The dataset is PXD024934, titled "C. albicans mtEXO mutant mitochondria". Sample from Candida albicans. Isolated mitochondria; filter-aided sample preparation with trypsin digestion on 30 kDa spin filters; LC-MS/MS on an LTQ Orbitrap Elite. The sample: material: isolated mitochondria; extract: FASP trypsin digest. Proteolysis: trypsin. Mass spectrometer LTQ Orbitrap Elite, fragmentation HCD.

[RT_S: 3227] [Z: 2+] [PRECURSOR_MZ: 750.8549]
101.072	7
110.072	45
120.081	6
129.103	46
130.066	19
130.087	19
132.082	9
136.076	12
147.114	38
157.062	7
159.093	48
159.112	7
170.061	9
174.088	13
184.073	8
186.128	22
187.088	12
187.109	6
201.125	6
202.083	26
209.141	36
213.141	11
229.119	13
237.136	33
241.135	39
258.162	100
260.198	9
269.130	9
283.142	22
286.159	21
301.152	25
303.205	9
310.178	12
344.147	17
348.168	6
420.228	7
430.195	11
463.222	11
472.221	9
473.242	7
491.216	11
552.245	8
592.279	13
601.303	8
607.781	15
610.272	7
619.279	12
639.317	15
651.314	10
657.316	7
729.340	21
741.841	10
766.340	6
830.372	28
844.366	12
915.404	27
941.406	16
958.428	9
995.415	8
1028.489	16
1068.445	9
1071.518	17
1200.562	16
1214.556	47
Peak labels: 101.072 -> Imm-Q, 129.103 -> y1-H2O, 130.087 -> y1-NH3, 136.076 -> Imm-Y, 147.114 -> y1, 174.088 -> a2, 184.073 -> b2-H2O, 202.083 -> b2, 283.142 -> b3-H2O, 301.152 -> b3, 310.178 -> y2, 430.195 -> b4, 473.242 -> y3, 601.303 -> y4, 830.372 -> y7, 941.406 -> y8-NH3, 958.428 -> y8, 1071.518 -> y9, 1200.562 -> y10
Leading candidate: NSVELQGGDQYYK, probability 0.99
Formula: C65H97N17O24
Theoretical neutral mass: 1499.6892 Da
Intensity explained: 30%
Cleavages seen: 9 of 12
Protein: Sam51p (SAM51, A0A1D8PN01)
Location: 379-391
Taxon: Candida albicans
Stretches of unproven order: N1-S2, G7-D9
Probable co-eluting peptide: WVGEIADHC(+57.02)EGVK, 2+, precursor 750.36. Ions: 286.159 -> b2, 303.205 -> y3, 472.221 -> b4, 592.279 -> y5, 729.340 -> y6, 844.366 -> y7, 915.404 -> y8, 1028.489 -> y9, 1214.556 -> y11